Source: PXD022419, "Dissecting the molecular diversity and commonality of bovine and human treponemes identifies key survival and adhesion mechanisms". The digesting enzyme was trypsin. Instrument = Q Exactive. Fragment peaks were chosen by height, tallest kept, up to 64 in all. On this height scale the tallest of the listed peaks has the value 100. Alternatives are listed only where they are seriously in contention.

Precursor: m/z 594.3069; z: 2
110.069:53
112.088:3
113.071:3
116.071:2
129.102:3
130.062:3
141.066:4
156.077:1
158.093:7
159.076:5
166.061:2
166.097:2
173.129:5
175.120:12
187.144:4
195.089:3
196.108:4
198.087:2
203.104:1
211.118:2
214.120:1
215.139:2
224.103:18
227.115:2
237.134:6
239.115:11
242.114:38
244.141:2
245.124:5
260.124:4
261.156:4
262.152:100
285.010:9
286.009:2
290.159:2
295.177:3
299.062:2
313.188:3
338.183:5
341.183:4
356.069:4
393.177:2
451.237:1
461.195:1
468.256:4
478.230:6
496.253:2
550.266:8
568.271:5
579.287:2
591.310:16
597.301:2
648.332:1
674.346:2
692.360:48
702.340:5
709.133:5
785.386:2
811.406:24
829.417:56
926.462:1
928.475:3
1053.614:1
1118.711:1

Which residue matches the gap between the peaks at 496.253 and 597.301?
Gap: 101.048 | Match: threonine (T) | Residue mass: 101.048

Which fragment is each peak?
175.12 [y1] | 262.15 [y2] | 478.23 [y4] | 591.31 [y5] | 692.36 [y6] | 829.42 [y7] | 928.48 [y8] | 159.08 [b2] | 260.12 [b3] | 496.25 [b5] | 597.30 [b6] | 926.46 [b9] | 158.09 [y1-NH3] | 244.14 [y2-H2O] | 245.12 [y2-NH3] | 461.20 [y4-NH3] | 674.35 [y6-H2O] | 811.41 [y7-H2O] | 141.07 [b2-H2O] | 242.11 [b3-H2O] | 341.18 [b4-H2O] | 579.29 [b6-H2O] | 468.26 [a5] | 187.14 [internal-TI-CO] | 203.10 [internal-TT] | 211.12 [internal-HT-CO] | 215.14 [internal-TI] | 237.13 [internal-VH] | 239.12 [internal-HT] | 338.18 [internal-TVH] | 110.07 [Imm-H] | 112.09 [Imm-R-NH3]

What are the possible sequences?
* GTTVHTITDSR: 0.99

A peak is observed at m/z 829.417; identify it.
For m/z 829.417, the assignment is y7: the last 7 residues (HTITDSR), charge 1+.

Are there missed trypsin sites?
There are none.